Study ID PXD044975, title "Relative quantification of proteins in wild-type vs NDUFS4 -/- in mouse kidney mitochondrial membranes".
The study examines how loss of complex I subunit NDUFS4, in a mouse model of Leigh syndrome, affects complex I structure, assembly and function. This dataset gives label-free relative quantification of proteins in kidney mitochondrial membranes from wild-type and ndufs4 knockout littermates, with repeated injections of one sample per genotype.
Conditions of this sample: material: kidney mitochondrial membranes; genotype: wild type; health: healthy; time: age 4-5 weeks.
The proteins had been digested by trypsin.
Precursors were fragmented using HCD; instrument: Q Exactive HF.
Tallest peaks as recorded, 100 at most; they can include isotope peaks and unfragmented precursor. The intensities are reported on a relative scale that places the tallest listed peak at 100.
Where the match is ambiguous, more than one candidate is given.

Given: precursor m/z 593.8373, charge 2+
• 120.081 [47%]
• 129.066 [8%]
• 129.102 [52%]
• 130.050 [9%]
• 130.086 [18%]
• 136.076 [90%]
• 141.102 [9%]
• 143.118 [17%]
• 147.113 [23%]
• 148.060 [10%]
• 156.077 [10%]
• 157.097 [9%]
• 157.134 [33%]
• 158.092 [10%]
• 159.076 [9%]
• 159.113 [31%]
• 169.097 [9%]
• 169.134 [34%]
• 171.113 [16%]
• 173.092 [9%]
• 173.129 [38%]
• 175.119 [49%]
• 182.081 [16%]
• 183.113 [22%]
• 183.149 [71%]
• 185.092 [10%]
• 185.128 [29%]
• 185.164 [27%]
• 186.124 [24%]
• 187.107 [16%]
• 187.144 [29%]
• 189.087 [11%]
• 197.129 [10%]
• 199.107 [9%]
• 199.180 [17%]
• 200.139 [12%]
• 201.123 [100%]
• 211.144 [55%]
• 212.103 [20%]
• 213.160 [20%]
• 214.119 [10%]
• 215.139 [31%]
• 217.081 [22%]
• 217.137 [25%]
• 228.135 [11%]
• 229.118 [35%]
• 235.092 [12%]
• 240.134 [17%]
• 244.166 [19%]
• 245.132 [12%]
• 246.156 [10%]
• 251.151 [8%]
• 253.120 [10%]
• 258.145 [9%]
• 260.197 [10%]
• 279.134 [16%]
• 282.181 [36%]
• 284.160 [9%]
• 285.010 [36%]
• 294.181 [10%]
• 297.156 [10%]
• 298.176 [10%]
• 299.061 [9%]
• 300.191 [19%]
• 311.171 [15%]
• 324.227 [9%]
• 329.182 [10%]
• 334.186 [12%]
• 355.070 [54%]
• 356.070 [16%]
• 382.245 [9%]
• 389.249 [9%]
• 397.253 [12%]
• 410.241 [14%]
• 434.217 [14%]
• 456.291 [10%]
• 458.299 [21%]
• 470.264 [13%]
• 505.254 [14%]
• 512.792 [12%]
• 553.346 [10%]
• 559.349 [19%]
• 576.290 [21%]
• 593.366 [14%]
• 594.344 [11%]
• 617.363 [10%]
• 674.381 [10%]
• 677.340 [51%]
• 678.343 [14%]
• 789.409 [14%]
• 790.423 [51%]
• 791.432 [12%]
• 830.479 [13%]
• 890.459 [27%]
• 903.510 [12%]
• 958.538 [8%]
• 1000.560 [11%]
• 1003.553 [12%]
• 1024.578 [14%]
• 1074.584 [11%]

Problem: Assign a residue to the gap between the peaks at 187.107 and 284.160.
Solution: The residue mass of proline (P) is 97.053, which matches the gap of 97.053.

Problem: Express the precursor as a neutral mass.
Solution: Computed: 1185.660 Da. Method: (m/z − 1.00728) × 2.

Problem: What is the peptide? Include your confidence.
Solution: VSPLLTAAGMAR
Assignment confidence: 99%

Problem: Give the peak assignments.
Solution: 158.092: y1-NH3+ | 159.113: a2+ | 169.097: b2-H2O+ | 175.119: y1+ | 187.107: b2+ | 246.156: y2+ | 284.160: b3+ | 434.217: y4+ | 505.254: y5+ | 576.290: y6+ | 677.340: y7+ | 678.343: y7+ M+1 | 790.423: y8+ | 791.432: y8+ M+1 | 903.510: y9+ | 1000.560: y10+